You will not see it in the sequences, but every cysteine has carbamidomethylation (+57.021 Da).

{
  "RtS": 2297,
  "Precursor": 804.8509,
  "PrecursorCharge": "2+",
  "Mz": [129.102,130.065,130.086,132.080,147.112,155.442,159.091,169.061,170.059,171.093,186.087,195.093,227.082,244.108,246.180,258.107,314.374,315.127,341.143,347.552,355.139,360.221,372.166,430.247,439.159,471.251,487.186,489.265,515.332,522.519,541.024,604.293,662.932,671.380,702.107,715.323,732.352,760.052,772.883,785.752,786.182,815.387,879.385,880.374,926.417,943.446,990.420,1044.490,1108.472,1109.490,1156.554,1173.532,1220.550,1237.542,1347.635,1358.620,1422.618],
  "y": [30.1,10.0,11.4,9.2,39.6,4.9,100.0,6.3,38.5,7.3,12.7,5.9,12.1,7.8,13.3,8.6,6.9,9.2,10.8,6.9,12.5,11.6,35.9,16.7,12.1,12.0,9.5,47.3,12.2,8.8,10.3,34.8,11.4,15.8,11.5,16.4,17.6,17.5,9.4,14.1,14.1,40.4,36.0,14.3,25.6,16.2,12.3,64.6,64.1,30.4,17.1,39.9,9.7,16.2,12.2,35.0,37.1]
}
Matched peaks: 129.102 -> y1-H2O; 130.086 -> y1-NH3; 147.112 -> y1; 159.091 -> immonium W; 186.087 -> int GQ; 244.108 -> b2; 246.180 -> y2; 258.107 -> int QE; 315.127 -> int GQE; 355.139 -> b3-NH3; 360.221 -> y3; 372.166 -> b3; 471.251 -> y4-H2O; 489.265 -> y4; 604.293 -> y5; 715.323 -> y6-NH3; 732.352 -> y6; 815.387 -> y7-CH4SO; 879.385 -> y7; 943.446 -> y8-CH4SO; 990.420 -> y8-NH3; 1044.490 -> y9-CH4SO; 1173.532 -> y10-CH4SO; 1237.542 -> y10; 1358.620 -> y12-CH4SO; 1422.618 -> y12
ID: WGQETQM(ox)QDENVK
Confidence: 99%
Formula: C66H101N19O26S; Monoisotopic mass: 1607.6886 Da; Matched intensity: 61%; Backbone bonds with an ion: 10 of 12; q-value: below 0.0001; From protein: Galectin (MEDL_20561, A0A8S3RA59); Species: Mytilus edulis; Observed mass: 1607.687 Da; Residues whose order the peaks leave open: E4-Q6

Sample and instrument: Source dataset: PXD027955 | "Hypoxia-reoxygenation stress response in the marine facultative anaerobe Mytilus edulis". organism=Mytilus edulis. Conditions of this sample: material: digestive gland mitochondria; extract: phosphoprotein enrichment; treatment: normoxic control. The peptides result from digestion with trypsin. The instrument was Q Exactive.